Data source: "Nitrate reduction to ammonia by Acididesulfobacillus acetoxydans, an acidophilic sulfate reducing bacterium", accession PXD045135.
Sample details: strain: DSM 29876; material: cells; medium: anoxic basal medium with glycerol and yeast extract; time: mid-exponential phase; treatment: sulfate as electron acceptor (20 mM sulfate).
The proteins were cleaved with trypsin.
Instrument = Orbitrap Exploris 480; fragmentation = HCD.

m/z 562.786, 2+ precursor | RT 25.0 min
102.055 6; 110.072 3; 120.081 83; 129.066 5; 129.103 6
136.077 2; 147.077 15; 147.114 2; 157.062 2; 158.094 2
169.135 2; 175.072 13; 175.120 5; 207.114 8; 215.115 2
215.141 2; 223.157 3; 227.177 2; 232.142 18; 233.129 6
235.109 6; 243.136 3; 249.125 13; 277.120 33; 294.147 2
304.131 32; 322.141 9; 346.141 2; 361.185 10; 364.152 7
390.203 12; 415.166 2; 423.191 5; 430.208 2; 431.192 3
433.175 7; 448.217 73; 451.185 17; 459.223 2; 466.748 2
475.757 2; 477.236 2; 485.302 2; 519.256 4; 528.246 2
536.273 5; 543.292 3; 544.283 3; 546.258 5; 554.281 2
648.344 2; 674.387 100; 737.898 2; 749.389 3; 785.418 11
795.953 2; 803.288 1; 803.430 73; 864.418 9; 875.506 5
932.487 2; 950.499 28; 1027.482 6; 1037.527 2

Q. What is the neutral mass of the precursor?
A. The neutral mass is 1123.557 Da, from (m/z − 1.00728) × 2.

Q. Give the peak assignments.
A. 102.06 immonium E, 120.08 immonium F, 147.08 a2, 157.06 b2-H2O, 158.09 y1-NH3, 175.07 b2, 175.12 y1, 207.11 int(SF-CO), 215.12 y2-NH3, 215.14 int(EL-CO), 227.18 int(LL), 232.14 y2, 235.11 int(SF), 243.14 int(EL), 249.13 int(FE-CO), 277.12 int(FE), 294.15 a3, 304.13 b3-H2O, 322.14 b3, 346.14 int(SFE-H2O), 361.19 y3, 364.15 int(SFE), 390.20 int(FEL), 423.19 a4, 430.21 y4-H2O, 431.19 y4-NH3, 433.18 b4-H2O, 448.22 y4, 451.19 b4, 466.75 y8-H2O 2+, 475.76 y8 2+, 477.24 int(SFEL), 543.29 y5-H2O, 546.26 b5-H2O, 674.39 y6, 785.42 y7-H2O, 803.43 y7, 932.49 y8-H2O, 950.50 y8, 1037.53 y9

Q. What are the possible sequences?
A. SSFELLSEGR
Certainty: 99%

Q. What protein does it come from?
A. Electron transfer flavoprotein subunit alpha (DEACI_0460, A0A8S0WVS4), residues 19 to 28.

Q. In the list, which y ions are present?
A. y1, y2, y3, y4, y6, y7, y8 and y9.

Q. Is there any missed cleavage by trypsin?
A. None present.

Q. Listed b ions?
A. b2, b3 and b4.